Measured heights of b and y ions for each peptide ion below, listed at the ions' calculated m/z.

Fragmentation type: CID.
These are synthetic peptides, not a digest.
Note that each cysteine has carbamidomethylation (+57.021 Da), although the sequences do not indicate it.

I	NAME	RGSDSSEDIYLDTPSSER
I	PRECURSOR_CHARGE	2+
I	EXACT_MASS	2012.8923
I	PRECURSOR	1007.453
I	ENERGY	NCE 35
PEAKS
1338.58 1000 (b12)
676.33 840 (y6)
834.32 440 (b8)
1180.58 360 (y10)
416.19 200 (b4)
1598.72 180 (y14)
719.30 60 (b7)
575.28 50 (y5)
791.35 50 (y7)
947.41 50 (b9)
1223.55 50 (b11)
1295.61 50 (y11)
1439.63 50 (b13)
1839.79 40 (b17)
904.44 30 (y8)
1067.50 30 (y9)
1110.47 30 (b10)
478.23 20 (y4)
503.22 20 (b5)
720.32 20 (b13++)
900.89 20 (y16++)
929.40 10 (y17++)

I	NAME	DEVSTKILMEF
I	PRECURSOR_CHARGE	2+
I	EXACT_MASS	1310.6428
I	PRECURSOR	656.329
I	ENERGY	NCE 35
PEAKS
573.79 1000 (b10++)
539.25 190 (y4)
886.49 120 (b8)
1017.53 120 (b9)
1146.57 100 (b10)
426.17 80 (y3)
509.27 80 (b9++)
968.51 80 (y8)
387.21 70 (b7++)
295.13 60 (y2)
245.08 50 (b2)
534.29 50 (y9++)
773.40 40 (b7)
344.15 30 (b3)
598.82 30 (y10++)
881.48 30 (y7)
1067.58 30 (y9)
431.18 20 (b4)
443.75 20 (b8++)
532.22 20 (b5)
780.43 20 (y6)

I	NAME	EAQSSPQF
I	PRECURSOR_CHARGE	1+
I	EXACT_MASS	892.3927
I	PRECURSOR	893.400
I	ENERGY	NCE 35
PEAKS
391.20 1000 (y3)
728.32 150 (b7)
503.21 100 (b5)
693.32 100 (y6)
478.23 50 (y4)
565.26 50 (y5)
294.14 10 (y2)
764.36 10 (y7)

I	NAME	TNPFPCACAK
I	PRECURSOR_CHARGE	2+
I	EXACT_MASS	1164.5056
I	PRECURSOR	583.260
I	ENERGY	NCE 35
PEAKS
475.71 1000 (y8++)
950.42 380 (y8)
706.30 290 (y6)
216.10 90 (b2)
460.22 90 (b4)
853.37 30 (y7)
353.65 20 (y6++)
532.74 20 (y9++)

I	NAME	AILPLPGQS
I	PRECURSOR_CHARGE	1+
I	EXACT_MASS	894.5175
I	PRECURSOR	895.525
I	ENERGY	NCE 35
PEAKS
598.32 1000 (y6)
388.18 760 (y4)
790.48 260 (b8)
711.40 250 (y7)
508.35 40 (b5)
662.42 30 (b7)
395.27 10 (b4)
501.27 10 (y5)
824.49 10 (y8)

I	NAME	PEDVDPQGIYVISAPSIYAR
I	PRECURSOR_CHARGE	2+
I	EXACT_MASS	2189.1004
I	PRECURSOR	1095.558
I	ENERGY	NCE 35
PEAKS
1634.89 1000 (y15)
706.39 820 (y6)
864.46 820 (y8)
1239.67 800 (y11)
556.22 620 (b5)
977.54 560 (y9)
951.44 370 (b9)
1326.66 340 (b12)
817.95 310 (y15++)
1076.61 280 (y10)
777.43 270 (y7)
982.51 270 (y18++)
1213.57 250 (b11)
1409.78 240 (y13)
1484.73 190 (b14)
1413.69 120 (b13)
1114.51 100 (b10)
1749.92 100 (y16)
342.13 80 (b3)
838.36 80 (b8)
409.22 70 (y3)
1352.76 60 (y12)
441.20 50 (b4)
781.34 50 (b7)
1537.84 40 (y14)
1781.90 40 (b17)
1944.96 40 (b18)
609.34 30 (y5)
620.34 20 (y11++)
522.30 10 (y4)
1581.78 10 (b15)
1668.81 10 (b16)
1848.99 10 (y17)

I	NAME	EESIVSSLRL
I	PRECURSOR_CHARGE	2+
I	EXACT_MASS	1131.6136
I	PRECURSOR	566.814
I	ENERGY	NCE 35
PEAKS
558.28 1000 (b5)
575.35 890 (y5)
501.27 780 (b9++)
674.42 610 (y6)
488.32 250 (y4)
288.20 140 (y2)
874.54 110 (y8)
401.29 100 (y3)
459.21 80 (b4)
259.09 50 (b2)
502.29 40 (y9++)
645.31 40 (b6)
732.34 40 (b7)
787.50 40 (y7)
437.77 30 (y8++)
845.43 30 (b8)
1001.53 30 (b9)
346.12 20 (b3)
1003.58 10 (y9)

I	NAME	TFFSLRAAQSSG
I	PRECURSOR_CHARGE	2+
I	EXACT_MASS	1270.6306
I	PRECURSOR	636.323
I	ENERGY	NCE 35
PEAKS
1022.54 1000 (b9)
1023.52 910 (y10)
894.48 860 (b8)
598.81 650 (b11++)
555.29 590 (b10++)
512.26 290 (y10++)
752.41 290 (b6)
378.16 250 (y4)
676.34 250 (y7)
876.45 240 (y9)
250.10 170 (y3)
823.45 170 (b7)
249.12 160 (b2)
520.24 130 (y6)
511.77 120 (b9++)
1109.57 120 (b10)
789.42 110 (y8)
596.31 100 (b5)
585.80 80 (y11++)
396.19 70 (b3)
449.20 70 (y5)
483.22 60 (b4)
438.73 30 (y9++)

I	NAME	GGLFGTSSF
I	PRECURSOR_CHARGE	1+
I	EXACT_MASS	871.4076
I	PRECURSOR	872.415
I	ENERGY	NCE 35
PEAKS
707.34 1000 (b8)
645.29 676 (y6)
620.30 284 (b7)
498.22 230 (y5)
533.27 189 (b6)
432.22 95 (b5)
758.37 95 (y7)
815.39 68 (y8)
340.15 54 (y3)
375.20 41 (b4)
253.12 27 (y2)
441.20 27 (y4)